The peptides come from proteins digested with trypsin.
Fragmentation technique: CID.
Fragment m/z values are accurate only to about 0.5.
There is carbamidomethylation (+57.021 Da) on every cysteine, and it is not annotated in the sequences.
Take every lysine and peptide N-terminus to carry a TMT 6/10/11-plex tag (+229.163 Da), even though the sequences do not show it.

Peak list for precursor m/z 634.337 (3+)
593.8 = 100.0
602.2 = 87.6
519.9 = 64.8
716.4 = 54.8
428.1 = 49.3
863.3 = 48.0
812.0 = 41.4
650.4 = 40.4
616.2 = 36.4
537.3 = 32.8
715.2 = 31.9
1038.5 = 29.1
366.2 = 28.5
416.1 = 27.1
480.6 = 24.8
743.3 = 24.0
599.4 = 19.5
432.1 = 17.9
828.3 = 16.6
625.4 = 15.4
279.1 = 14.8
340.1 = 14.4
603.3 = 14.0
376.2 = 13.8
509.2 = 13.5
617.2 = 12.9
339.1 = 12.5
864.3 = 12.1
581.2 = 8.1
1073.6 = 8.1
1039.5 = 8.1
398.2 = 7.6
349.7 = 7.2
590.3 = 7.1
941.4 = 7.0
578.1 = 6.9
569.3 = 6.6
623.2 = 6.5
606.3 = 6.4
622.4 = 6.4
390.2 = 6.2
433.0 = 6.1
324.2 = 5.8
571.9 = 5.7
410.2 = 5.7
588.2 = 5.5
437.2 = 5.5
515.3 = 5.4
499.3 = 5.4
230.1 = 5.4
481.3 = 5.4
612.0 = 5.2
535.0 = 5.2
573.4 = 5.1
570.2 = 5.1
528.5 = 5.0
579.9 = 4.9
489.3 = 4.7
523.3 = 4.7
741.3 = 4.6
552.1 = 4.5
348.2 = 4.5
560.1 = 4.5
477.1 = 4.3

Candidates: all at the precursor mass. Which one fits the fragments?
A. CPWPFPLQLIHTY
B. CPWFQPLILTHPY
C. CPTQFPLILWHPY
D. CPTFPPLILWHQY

It's C: CPTQFPLILWHPY. In terms of matched b and y ions, the counts are 1 for A, 6 for B, 15 for C and 3 for D.

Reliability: firm, 99%
Ions assigned: y(2) (279.1); b(1) (390.2); y(3)-H2O (398.2); y(3) (416.1); b(5)^2 (432.1); b(6)^2 (480.6); y(8)^2 (519.9); b(7)^2 (537.3); a(3) (560.1); b(3) (588.2); b(8)^2 or y(9)^2 (593.8); y(4) (602.2); y(4) M+1 (603.3); b(9)^2 (650.4); y(5) (715.2); b(4) (716.4); b(10)^2 (743.3); b(11)^2 (812.0); y(6) (828.3); b(5) (863.3); b(5) M+1 (864.3); y(7) (941.4); y(8) (1038.5); y(8) M+1 (1039.5); b(7) (1073.6)